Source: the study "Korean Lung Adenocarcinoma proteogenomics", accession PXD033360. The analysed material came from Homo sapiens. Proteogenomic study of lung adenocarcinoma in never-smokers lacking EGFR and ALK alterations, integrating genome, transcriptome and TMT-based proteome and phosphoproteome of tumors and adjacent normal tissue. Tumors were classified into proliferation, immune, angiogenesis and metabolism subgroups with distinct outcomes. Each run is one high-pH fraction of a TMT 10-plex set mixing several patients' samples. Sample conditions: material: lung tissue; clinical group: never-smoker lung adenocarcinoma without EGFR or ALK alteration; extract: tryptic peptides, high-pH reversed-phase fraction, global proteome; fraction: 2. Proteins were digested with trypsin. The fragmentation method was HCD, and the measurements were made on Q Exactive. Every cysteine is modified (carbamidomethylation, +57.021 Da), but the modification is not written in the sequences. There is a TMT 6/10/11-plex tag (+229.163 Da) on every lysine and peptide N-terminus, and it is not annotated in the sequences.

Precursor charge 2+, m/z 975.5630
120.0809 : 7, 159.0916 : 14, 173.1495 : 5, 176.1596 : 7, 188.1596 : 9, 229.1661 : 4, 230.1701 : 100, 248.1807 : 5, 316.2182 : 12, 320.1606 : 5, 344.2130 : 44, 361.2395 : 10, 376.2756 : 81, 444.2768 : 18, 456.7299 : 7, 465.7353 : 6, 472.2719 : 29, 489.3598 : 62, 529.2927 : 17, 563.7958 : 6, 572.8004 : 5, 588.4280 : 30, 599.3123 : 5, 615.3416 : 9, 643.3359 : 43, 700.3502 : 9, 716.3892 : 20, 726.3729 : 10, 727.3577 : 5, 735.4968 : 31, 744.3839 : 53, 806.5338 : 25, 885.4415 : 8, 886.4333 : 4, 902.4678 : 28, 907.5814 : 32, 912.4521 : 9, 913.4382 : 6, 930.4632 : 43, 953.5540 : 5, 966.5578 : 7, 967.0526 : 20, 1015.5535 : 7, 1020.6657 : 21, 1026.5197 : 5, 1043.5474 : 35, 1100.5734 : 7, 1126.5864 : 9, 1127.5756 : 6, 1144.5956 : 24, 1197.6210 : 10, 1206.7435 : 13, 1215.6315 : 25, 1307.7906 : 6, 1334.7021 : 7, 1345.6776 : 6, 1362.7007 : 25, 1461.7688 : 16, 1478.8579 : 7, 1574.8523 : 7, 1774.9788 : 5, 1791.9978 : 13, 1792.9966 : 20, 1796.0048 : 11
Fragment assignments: 376.28 is y(1)+ +K, 489.36 is y(2)+ +L, 588.43 is y(3)+ +V, 735.50 is y(4)+ +F, 806.53 is y(5)+ +A, 907.58 is y(6)+ +T, 1020.67 is y(7)+ +L, 1206.74 is y(8)+ +W, 1307.79 is y(9)+ +T, 1478.86 is y(11)+ +GN, 344.21 is b(1)+ +N, 472.27 is b(2)+ +Q, 529.29 is b(3)+ +G, 643.34 is b(4)+ +N, 744.38 is b(5)+ +T, 930.46 is b(6)+ +W, 1043.55 is b(7)+ +L, 1144.60 is b(8)+ +T, 1215.63 is b(9)+ +A, 1362.70 is b(10)+ +F, 1461.77 is b(11)+ +V, 1574.85 is b(12)+ +L, 726.37 is b(5)-H2O+, 727.36 is b(5)-NH3+, 912.45 is b(6)-H2O+, 913.44 is b(6)-NH3+, 1026.52 is b(7)-NH3+, 1126.59 is b(8)-H2O+, 1127.58 is b(8)-NH3+, 1197.62 is b(9)-H2O+, 1345.68 is b(10)-NH3+, 316.22 is a(1)+, 444.28 is a(2)+, 615.34 is a(4)+, 716.39 is a(5)+, 902.47 is a(6)+, 1015.55 is a(7)+, 1334.70 is a(10)+, 966.56 is prec-H2O++, 967.05 is prec-NH3++, 320.16 is int TAF, 120.08 is immonium F, 159.09 is immonium W, 230.17 is tag ion
Match: NQGNTWLTAFVLK (prob. 99%)
Calculated mass: 1949.1140 Da; Mass error: -1.3 ppm; Matched intensity: 87%; Observed mass: 1949.111 Da; Order not fixed by the main ion series: none